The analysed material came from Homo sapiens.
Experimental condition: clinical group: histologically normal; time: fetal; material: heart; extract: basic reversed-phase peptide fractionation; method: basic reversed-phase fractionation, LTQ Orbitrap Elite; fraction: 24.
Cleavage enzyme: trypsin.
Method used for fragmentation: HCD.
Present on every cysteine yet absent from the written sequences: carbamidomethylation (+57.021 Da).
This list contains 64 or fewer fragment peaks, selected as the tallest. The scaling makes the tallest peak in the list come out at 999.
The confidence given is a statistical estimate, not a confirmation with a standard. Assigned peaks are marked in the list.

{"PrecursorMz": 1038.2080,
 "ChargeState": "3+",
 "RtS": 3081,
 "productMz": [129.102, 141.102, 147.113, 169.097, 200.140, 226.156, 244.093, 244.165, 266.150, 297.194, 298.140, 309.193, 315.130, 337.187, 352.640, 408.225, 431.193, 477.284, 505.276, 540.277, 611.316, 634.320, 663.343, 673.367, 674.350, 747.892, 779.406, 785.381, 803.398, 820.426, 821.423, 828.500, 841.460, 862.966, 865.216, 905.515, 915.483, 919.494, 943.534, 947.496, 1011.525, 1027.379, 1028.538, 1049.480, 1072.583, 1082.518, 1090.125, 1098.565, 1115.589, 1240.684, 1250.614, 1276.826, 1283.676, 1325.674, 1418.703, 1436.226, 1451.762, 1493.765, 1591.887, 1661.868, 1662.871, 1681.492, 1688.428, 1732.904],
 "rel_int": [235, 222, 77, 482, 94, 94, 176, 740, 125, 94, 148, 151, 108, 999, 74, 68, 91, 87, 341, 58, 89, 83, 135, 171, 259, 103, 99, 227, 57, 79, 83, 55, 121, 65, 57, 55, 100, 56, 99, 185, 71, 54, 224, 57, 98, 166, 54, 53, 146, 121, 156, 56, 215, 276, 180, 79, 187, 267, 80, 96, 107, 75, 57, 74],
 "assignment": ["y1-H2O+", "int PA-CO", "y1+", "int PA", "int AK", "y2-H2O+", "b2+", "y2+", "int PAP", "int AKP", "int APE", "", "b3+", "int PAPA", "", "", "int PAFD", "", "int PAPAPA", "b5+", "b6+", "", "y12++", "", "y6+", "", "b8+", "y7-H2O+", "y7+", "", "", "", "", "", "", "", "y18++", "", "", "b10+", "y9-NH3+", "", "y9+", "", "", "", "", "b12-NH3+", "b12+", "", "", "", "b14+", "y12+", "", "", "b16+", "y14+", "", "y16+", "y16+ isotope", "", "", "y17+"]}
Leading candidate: (carb)-EAAKPAPAPAPAPAPAPAPAPEAPKEPAFDPK
Reliability: 0.99
Formula: C143H218N36O42; Precursor error: -0.2 ppm; Bond coverage: 17 of 31; Protein match: Myosin light chain 4 (MYL4, P12829); Taxon: Homo sapiens; Measured neutral mass: 3111.602 Da; Order taken from the database: E1-A2, K4-P5, P7-A8, P9-A10, P11-A12, P13-A14, P17-A18, P19-A20, P21-A23, P24-K25, P27-D30